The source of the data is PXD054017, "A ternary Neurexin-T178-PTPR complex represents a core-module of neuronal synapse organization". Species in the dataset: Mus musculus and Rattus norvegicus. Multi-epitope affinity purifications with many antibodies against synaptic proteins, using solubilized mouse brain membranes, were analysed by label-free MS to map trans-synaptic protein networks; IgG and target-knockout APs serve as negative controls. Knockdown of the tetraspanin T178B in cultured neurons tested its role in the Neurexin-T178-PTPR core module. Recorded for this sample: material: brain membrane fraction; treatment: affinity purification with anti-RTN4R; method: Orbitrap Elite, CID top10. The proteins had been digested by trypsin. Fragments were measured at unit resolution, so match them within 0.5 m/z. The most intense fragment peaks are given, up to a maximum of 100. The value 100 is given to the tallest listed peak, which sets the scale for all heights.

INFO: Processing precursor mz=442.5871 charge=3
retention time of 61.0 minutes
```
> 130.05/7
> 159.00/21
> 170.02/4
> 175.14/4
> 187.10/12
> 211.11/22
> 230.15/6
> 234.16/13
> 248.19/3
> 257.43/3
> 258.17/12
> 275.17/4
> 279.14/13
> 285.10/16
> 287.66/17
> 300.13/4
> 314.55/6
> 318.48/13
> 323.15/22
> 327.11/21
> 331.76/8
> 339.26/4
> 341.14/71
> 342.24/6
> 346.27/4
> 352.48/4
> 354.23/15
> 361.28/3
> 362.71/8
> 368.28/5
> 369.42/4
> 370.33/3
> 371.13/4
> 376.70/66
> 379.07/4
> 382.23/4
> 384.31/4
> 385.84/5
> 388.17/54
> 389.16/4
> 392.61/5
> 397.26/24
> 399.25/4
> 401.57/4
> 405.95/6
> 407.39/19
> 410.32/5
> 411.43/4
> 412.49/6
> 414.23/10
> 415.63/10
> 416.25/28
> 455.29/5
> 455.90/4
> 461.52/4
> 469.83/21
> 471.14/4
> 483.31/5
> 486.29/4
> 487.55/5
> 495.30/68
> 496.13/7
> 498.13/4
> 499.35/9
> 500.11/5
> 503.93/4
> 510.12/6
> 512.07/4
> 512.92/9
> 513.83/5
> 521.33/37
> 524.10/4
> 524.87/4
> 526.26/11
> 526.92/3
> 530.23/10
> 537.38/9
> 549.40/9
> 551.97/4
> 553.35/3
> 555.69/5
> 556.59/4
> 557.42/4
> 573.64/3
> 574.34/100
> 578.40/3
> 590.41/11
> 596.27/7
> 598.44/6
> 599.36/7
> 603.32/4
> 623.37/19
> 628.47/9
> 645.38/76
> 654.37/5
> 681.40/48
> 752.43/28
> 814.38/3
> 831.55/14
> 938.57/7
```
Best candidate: (cam)-ARPLWAWLQK (confidence 0.80) or anything else (confidence 0.20)
Precursor neutral mass: 1324.739 Da
Assignments: 130.05 [y1-17], 159.00 [immonium W], 258.17 [y2-17], 275.17 [y2], 285.10 [b2], 287.66 [y4^2+], 323.15 [y5^2+], 341.14 [b5^2+], 354.23 [a3], 376.70 [b6^2+], 382.23 [b3], 388.17 [y3], 389.16 [y3 M+1], 416.25 [y6^2+], 469.83 [b7^2+], 495.30 [b4], 496.13 [b4 M+1], 521.33 [y8^2+], 526.26 [b8^2+], 574.34 [y4], 590.41 [b9^2+], 599.36 [y9^2+], 645.38 [y5], 681.40 [b5], 752.43 [b6], 831.55 [y6], 938.57 [b7]